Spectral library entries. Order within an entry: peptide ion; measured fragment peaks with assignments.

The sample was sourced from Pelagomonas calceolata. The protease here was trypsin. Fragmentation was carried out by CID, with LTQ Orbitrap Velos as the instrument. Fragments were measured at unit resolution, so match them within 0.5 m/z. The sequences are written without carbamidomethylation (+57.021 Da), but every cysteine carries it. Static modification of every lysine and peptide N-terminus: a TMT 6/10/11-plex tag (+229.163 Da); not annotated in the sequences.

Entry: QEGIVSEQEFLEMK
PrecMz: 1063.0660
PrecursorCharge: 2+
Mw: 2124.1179
ms2:
  - [358.1, 18, "b1"]
  - [376.1, 22, "y1"]
  - [459.2, 13, "a2"]
  - [487.2, 48, "b2"]
  - [507.2, 50, "y2"]
  - [508.3, 12, "y2 13C"]
  - [544.2, 72, "b3"]
  - [545.2, 18, "b3 13C"]
  - [629.4, 50, "a4"]
  - [630.6, 12]
  - [636.3, 38, "y3"]
  - [657.4, 100, "b4"]
  - [658.3, 24, "b4 13C"]
  - [749.4, 31, "y4"]
  - [756.4, 78, "b5"]
  - [757.4, 31, "b5 13C"]
  - [843.4, 23, "b6"]
  - [896.5, 43, "y5"]
  - [897.7, 18, "y5 13C"]
  - [954.5, 15, "b7-H2O"]
  - [972.5, 39, "b7"]
  - [973.5, 21, "b7 13C"]
  - [984.9, 13]
  - [985.9, 15]
  - [1007.5, 13, "y6-H2O"]
  - [1025.5, 30, "y6"]
  - [1026.6, 18, "y6 13C"]
  - [1100.5, 23, "b8"]
  - [1101.7, 14, "b8 13C"]
  - [1136.5, 21, "y7-NH3"]
  - [1153.6, 37, "y7"]
  - [1154.6, 28, "y7 13C"]
  - [1155.6, 13]
  - [1229.6, 33, "b9"]
  - [1230.7, 20, "b9 13C"]
  - [1282.6, 19, "y8"]
  - [1351.6, 14, "y9-H2O"]
  - [1369.7, 87, "y9"]
  - [1370.6, 70, "y9 13C"]
  - [1371.7, 24]
  - [1376.6, 37, "b10"]
  - [1377.7, 17, "b10 13C"]
  - [1468.8, 56, "y10"]
  - [1469.8, 47, "y10 13C"]
  - [1471.0, 14]
  - [1489.7, 19, "b11"]
  - [1490.8, 21, "b11 13C"]
  - [1618.8, 31, "b12"]
  - [1619.7, 34, "b12 13C"]
  - [1620.7, 13]
  - [1638.8, 42, "y12"]
  - [1639.9, 46, "y12 13C"]
  - [1640.9, 13]
  - [1749.9, 20, "b13 or y13-H2O"]
  - [1750.7, 20]
  - [1767.8, 19, "y13"]
  - [1768.9, 22, "y13 13C"]
  - [1769.8, 15]
  - [1966.9, 21]
  - [1967.9, 35]
  - [1969.1, 41]
  - [1970.1, 32]
  - [1971.1, 29]
  - [1971.9, 16]
Conf.: confident, 99%

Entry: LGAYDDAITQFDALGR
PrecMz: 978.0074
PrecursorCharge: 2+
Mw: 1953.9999
ms2:
  - [315.4, 6, "a1"]
  - [343.2, 17, "b1"]
  - [400.2, 10, "b2"]
  - [416.3, 48, "y4"]
  - [417.2, 7, "y4 13C"]
  - [443.4, 7, "a3"]
  - [471.3, 20, "b3"]
  - [531.3, 7, "y5"]
  - [606.4, 8, "a4"]
  - [634.4, 13, "b4"]
  - [678.4, 13, "y6"]
  - [690.5, 6]
  - [747.1, 11]
  - [749.5, 52, "b5"]
  - [750.4, 18, "b5 13C"]
  - [803.6, 12]
  - [837.7, 7]
  - [863.5, 7]
  - [864.5, 100, "b6"]
  - [865.5, 37, "b6 13C"]
  - [907.5, 28, "y8"]
  - [908.6, 11, "y8 13C"]
  - [914.1, 9]
  - [934.6, 6]
  - [935.6, 34, "b7"]
  - [936.6, 18, "b7 13C"]
  - [941.5, 6]
  - [943.2, 27]
  - [946.0, 27]
  - [948.8, 7]
  - [1020.6, 15, "y9"]
  - [1021.7, 7, "y9 13C"]
  - [1048.6, 33, "b8"]
  - [1049.7, 15, "b8 13C"]
  - [1073.7, 7, "y10-H2O"]
  - [1091.7, 87, "y10"]
  - [1092.7, 50, "y10 13C"]
  - [1093.9, 14]
  - [1131.7, 7, "b9-H2O"]
  - [1149.7, 8, "b9"]
  - [1206.8, 48, "y11"]
  - [1207.8, 31, "y11 13C"]
  - [1208.7, 9]
  - [1277.8, 7, "b10"]
  - [1278.9, 8]
  - [1321.8, 10, "y12"]
  - [1322.9, 7, "y12 13C"]
  - [1485.0, 12]
  - [1485.8, 13]
  - [1539.9, 32, "b12"]
  - [1540.9, 24, "b12 13C"]
  - [1541.9, 11]
  - [1555.8, 8, "y14"]
  - [1612.8, 26, "y15"]
  - [1613.9, 23, "y15 13C"]
  - [1615.0, 9]
  - [1726.0, 9]
  - [1726.9, 8]
  - [1782.1, 6]
  - [1797.0, 8]
  - [1798.0, 23]
  - [1799.0, 27]
  - [1800.0, 12]
  - [1801.0, 23]
Conf.: confident, 99%

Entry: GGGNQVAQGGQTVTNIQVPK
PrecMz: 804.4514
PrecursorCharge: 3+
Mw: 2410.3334
ms2:
  - [376.4, 2]
  - [472.3, 3]
  - [473.3, 40, "y2"]
  - [474.3, 8, "y2 13C"]
  - [556.4, 1]
  - [572.4, 6, "y3"]
  - [573.4, 1, "y3 13C"]
  - [605.8, 1]
  - [634.1, 5, "b12-H2O²⁺"]
  - [643.4, 3, "b5"]
  - [683.6, 7]
  - [692.8, 1]
  - [700.4, 10, "y4"]
  - [701.6, 4, "y4 13C"]
  - [704.2, 2]
  - [741.8, 2]
  - [742.5, 11, "b6"]
  - [753.5, 2]
  - [778.2, 1]
  - [813.6, 2, "y5"]
  - [814.4, 1, "y5 13C"]
  - [856.3, 6]
  - [856.9, 29, "b16²⁺"]
  - [857.7, 2]
  - [881.7, 4]
  - [912.1, 3]
  - [912.9, 1]
  - [921.0, 4, "b17²⁺"]
  - [927.7, 1]
  - [941.6, 3, "b8"]
  - [942.4, 2, "b8 13C"]
  - [945.6, 1]
  - [949.3, 2]
  - [960.9, 2]
  - [961.6, 3]
  - [962.7, 2]
  - [966.0, 1]
  - [969.6, 3]
  - [970.5, 100, "b18²⁺"]
  - [971.8, 4]
  - [998.6, 1, "b9"]
  - [1028.6, 2]
  - [1183.8, 1]
  - [1383.9, 1]
  - [1384.7, 1]
Conf.: confident, 99%

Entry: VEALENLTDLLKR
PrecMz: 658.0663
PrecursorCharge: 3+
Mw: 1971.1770
ms2:
  - [230.2, 17]
  - [301.4, 6, "a1"]
  - [329.3, 9, "b1"]
  - [376.3, 6]
  - [379.8, 67, "y4²⁺"]
  - [380.5, 17]
  - [428.6, 5]
  - [437.4, 5, "y5²⁺"]
  - [458.4, 13, "b2"]
  - [471.4, 4]
  - [472.4, 6]
  - [499.7, 5]
  - [501.5, 5]
  - [505.5, 4]
  - [515.7, 7]
  - [529.4, 28, "b3"]
  - [530.6, 6, "b3 13C"]
  - [532.6, 6, "y2"]
  - [542.2, 7]
  - [544.5, 4, "y7²⁺"]
  - [551.1, 4]
  - [558.0, 4]
  - [575.9, 4]
  - [585.6, 8]
  - [586.6, 4]
  - [594.1, 4]
  - [599.0, 5, "b9-H2O²⁺"]
  - [600.6, 7]
  - [601.9, 47]
  - [614.6, 7]
  - [621.1, 12]
  - [622.0, 7]
  - [628.6, 9, "y3-NH3"]
  - [629.5, 5]
  - [630.5, 4]
  - [671.5, 4]
  - [712.1, 6, "b11-H2O²⁺"]
  - [722.5, 6, "y10²⁺"]
  - [723.1, 5]
  - [740.7, 4, "y4-H2O"]
  - [741.9, 6]
  - [757.8, 8, "y11²⁺"]
  - [758.6, 29, "y4"]
  - [759.9, 10]
  - [771.6, 25, "b5"]
  - [772.6, 8, "b5 13C"]
  - [797.6, 7]
  - [813.7, 10, "y12-H2O²⁺"]
  - [814.3, 5]
  - [823.1, 37]
  - [872.6, 19]
  - [873.6, 9, "y5"]
  - [885.6, 20, "b6"]
  - [886.8, 18]
  - [887.6, 4]
  - [899.5, 30, "b12²⁺"]
  - [900.5, 21]
  - [901.3, 5]
  - [907.6, 16]
  - [908.4, 85]
  - [909.7, 100]
  - [975.0, 7]
  - [1214.8, 14, "b9"]
  - [1215.8, 12, "b9 13C"]
Conf.: confident, 99%

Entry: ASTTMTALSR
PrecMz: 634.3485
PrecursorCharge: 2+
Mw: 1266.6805
ms2:
  - [230.1, 65]
  - [245.2, 14]
  - [248.2, 16]
  - [273.2, 23, "a1"]
  - [301.2, 37, "b1"]
  - [358.2, 14, "y3-NH3"]
  - [376.2, 15]
  - [388.2, 20, "b2"]
  - [395.1, 38]
  - [402.9, 42]
  - [411.8, 19]
  - [433.3, 12]
  - [438.1, 22]
  - [446.3, 13, "y4"]
  - [489.3, 21, "b3"]
  - [511.0, 14]
  - [520.4, 17]
  - [546.3, 13]
  - [547.3, 18, "y5"]
  - [556.8, 18]
  - [572.3, 21, "b4-H2O"]
  - [582.5, 15]
  - [590.4, 47, "b4"]
  - [591.3, 15, "b4 13C"]
  - [599.0, 15]
  - [601.4, 15]
  - [602.3, 13]
  - [603.3, 21]
  - [604.2, 32]
  - [678.4, 17, "y6"]
  - [720.4, 13]
  - [721.4, 45, "b5"]
  - [778.4, 14]
  - [779.4, 28, "y7"]
  - [780.4, 16, "y7 13C"]
  - [804.4, 17, "b6-H2O"]
  - [822.5, 29, "b6"]
  - [823.5, 12, "b6 13C"]
  - [849.5, 15]
  - [871.8, 28]
  - [872.7, 28]
  - [873.6, 47]
  - [874.5, 14]
  - [875.4, 23, "b7-H2O"]
  - [880.4, 17, "y8"]
  - [893.5, 56, "b7"]
  - [894.4, 28, "b7 13C"]
  - [967.5, 42, "y9"]
  - [968.5, 27, "y9 13C"]
  - [1006.5, 25, "b8"]
  - [1007.6, 13, "b8 13C"]
  - [1020.6, 12]
  - [1038.6, 26]
  - [1039.6, 13]
  - [1093.5, 28, "b9"]
  - [1094.6, 19, "b9 13C"]
  - [1107.6, 13]
  - [1108.6, 18]
  - [1109.6, 46]
  - [1110.6, 100]
  - [1111.6, 88]
  - [1112.6, 46]
  - [1113.6, 42]
  - [1114.6, 17]
Conf.: confident, 99%